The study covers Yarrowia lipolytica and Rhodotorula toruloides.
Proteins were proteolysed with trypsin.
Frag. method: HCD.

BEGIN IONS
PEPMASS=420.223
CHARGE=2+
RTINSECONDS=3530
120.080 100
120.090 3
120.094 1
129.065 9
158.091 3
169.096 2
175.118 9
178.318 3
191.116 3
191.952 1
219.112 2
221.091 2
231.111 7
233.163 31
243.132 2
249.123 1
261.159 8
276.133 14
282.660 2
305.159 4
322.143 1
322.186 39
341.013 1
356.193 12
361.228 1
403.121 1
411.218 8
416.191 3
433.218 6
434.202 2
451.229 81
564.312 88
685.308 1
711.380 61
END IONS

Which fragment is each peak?
175.118 y1 +R, 322.186 y2 +F, 451.229 y3 +E, 564.312 y4 +L, 282.660 y4^2, 711.380 y5 +F, 356.193 y5^2, 129.065 b2 +GA, 276.133 b3 +F, 158.091 y1-NH3, 305.159 y2-NH3, 433.218 y3-H2O, 434.202 y3-NH3, 411.218 precursor-H2O^2, 191.116 internal AF-CO, 219.112 internal AF, 233.163 internal FL-CO, 243.132 internal LE, 261.159 internal FL, 120.080 immonium F

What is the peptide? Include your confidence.
1. GAFLEFR (prob. 99%)

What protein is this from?
Vacuolar protein sorting protein vps66 (Rt10032_c01g0550, A0A511K851, Rhodotorula toruloides), residues 333 to 339; number of other genes with the same peptide: 3.

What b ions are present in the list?
b2 and b3.

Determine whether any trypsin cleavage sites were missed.
Zero missed sites.